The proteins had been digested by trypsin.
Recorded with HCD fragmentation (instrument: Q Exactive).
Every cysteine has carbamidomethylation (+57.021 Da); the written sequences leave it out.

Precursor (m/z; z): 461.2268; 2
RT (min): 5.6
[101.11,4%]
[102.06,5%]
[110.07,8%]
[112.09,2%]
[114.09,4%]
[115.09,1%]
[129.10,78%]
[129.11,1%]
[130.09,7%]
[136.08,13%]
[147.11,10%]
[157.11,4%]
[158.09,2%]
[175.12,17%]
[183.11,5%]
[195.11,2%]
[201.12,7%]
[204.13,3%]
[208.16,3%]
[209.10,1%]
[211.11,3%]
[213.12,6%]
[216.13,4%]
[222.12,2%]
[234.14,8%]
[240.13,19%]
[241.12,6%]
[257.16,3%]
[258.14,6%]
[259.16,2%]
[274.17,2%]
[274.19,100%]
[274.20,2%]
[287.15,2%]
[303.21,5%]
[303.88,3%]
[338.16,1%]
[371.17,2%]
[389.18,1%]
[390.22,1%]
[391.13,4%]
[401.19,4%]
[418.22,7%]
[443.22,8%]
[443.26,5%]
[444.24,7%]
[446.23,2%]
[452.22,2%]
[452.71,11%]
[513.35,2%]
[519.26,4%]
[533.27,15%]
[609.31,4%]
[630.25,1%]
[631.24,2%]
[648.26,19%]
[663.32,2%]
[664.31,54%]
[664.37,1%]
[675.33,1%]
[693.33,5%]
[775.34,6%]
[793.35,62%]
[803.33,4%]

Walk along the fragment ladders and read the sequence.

A precursor at m/z 461.2268 with charge 2+ means a neutral mass of 920.439 Da.

The y-ion series, read from the C-terminus, with a start of 19.018 (water plus a proton):
y1 175.12: +156.10 = R
y2 274.19: +99.07 = V
y4 446.23: +172.04 = maybe D + G; order not shown
y5 533.27: +87.04 = S
y6 664.31: +131.04 = M
y7 793.35: +129.04 = E
Remaining mass between the last y ion and MH+: 128.10 = K

b series, reading in from the N-terminus, initial value a proton (1.007):
b2 258.14: +257.13 = maybe A + W, or E + K, or R + T; order not shown
b3 389.18: +131.04 = M
b ion 648.26: +259.08 = maybe C(+57.02) + V, or M + Q; order not shown
From: last b ion; to: whole peptide (MH+ - H2O); difference: 255.18 = maybe R + V; order not shown

From these steps alone: KEMS<gap 172.04>VR.

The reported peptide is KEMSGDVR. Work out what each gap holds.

172.04: GD, 172.048 by calculation
Calculated mass 920.439 Da; observed 920.439 Da.

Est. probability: 99%
Identified fragments:
  274.19 y2
  793.35 y7
  664.31 y6
  240.13 b2-H2O
  648.26 b6
  175.12 y1
  533.27 y5
  452.71 prec-NH3++
  258.14 b2
  241.12 b2-NH3
  775.34 y7-H2O
  102.06 immonium E
  391.13 int. MSGD
  101.11 a1
  157.11 y1-H2O
  257.16 y2-NH3
  631.24 b6-NH3
  112.09 immonium R-NH3
  158.09 y1-NH3
  446.23 y4
  452.22 prec-H2O++
  371.17 b3-H2O
  630.25 b6-H2O
  389.18 b3